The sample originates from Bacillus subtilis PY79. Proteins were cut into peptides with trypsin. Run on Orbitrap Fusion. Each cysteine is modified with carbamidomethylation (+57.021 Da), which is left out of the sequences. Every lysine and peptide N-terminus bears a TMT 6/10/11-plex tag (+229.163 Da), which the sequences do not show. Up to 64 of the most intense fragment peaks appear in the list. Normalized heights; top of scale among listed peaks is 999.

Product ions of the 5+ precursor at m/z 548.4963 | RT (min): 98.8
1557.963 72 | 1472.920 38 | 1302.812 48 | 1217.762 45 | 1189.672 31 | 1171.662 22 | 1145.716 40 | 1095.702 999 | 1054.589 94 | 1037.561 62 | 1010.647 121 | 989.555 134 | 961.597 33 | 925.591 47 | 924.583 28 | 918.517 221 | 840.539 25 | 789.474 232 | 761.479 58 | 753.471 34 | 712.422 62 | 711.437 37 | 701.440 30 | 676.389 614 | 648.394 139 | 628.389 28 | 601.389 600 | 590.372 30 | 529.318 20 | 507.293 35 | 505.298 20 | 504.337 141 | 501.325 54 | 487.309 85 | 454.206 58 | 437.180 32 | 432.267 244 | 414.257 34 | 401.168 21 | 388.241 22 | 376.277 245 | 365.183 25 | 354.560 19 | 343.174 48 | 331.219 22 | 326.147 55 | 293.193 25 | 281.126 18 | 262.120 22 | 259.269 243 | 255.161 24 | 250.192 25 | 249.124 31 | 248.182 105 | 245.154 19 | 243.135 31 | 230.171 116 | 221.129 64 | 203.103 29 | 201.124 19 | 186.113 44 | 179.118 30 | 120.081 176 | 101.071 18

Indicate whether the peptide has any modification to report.
Modifications to report: none.

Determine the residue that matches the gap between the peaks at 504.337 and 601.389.
Observed difference: 97.052. Matching residue: proline (P). Residue mass: 97.053.

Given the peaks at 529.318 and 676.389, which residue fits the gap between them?
The gap amounts to 147.071; the matching residue is phenylalanine (F) at residue mass 147.068.

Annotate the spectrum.
y1 +K: 376.277
y2 +Q: 504.337
y3 +P: 601.389
y8: 1054.589
b1 +T: 331.219
b2 +T: 432.267
b3 +P: 529.318
b4 +F: 676.389
b5 +I: 789.474
b6 +E: 918.517
b7 +A: 989.555
b9 +VT: 1189.672
y2-17: 487.309
y4-18: 711.437
y4-17: 712.422
y8-17: 1037.561
b2-18: 414.257
b9-18: 1171.662
a3: 501.325
a4: 648.394
a5: 761.479
int VT: 201.124
int TF-28: 221.129
int IE: 243.135
int TF: 249.124
int FN: 262.120
int PGGN: 326.147
int PGGNQ: 454.206
immonium Q: 101.071
immonium F: 120.081
cleaved tag: 230.171

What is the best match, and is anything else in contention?
TTPFIEAVTFFNSPGGNQPQK
Conf.: 99%
Other possibilities: -

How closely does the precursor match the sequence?
theoretical_mz=548.4969; error=-1.1 ppm.

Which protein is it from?
Uncharacterized FAD-linked oxidoreductase YgaK (ygaK, Q796Y5), residues 284 to 304.

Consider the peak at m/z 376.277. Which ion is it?
m/z 376.277: y1, the last residue (K), charge 1+.

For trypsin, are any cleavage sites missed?
No, none.